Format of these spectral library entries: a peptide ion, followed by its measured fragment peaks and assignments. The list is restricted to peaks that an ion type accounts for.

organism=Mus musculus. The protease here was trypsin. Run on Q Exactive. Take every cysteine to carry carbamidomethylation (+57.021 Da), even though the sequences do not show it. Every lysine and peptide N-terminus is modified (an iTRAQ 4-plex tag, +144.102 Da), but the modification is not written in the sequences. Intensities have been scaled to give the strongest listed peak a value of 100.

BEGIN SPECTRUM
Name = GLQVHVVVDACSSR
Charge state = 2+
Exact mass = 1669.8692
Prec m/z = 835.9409
110.071  42 (imm. H)
133.043  9 (imm. C(cam))
145.109  36 (cleaved tag)
158.092  9 (y_1-NH3)
174.135  6 (a_1)
175.119  28 (y_1)
202.129  17 (b_1)
209.140  10 (int. VH-CO)
237.134  16 (int. VH)
287.220  15 (a_2)
315.214  26 (b_2)
336.202  12 (int. VHV)
349.183  5 (y_3)
415.278  18 (a_3)
443.273  100 (b_3)
514.348  13 (a_4)
542.341  33 (b_4)
580.250  54 (y_5)
651.404  8 (a_5)
679.400  19 (b_5)
695.277  6 (y_6)
735.374  6 (y_13(2+))
778.473  6 (b_6)
794.342  8 (y_7)
893.413  33 (y_8)
992.486  21 (y_9)
1129.541  29 (y_10)
1228.611  10 (y_11)
END SPECTRUM
Estimated confidence: firm

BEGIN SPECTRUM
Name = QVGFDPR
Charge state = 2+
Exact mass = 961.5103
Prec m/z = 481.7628
112.087  2 (imm. R-NH3)
145.108  19 (cleaved tag)
158.093  6 (y_1-NH3)
175.119  40 (y_1)
245.173  6 (a_1)
254.161  4 (y_2-H2O)
255.145  10 (y_2-NH3)
272.172  100 (y_2)
273.168  21 (b_1)
372.237  4 (b_2)
429.258  4 (b_3)
548.333  3 (a_4)
576.324  5 (b_4)
674.327  4 (b_5-NH3)
691.354  12 (b_5)
END SPECTRUM
Estimated confidence: firm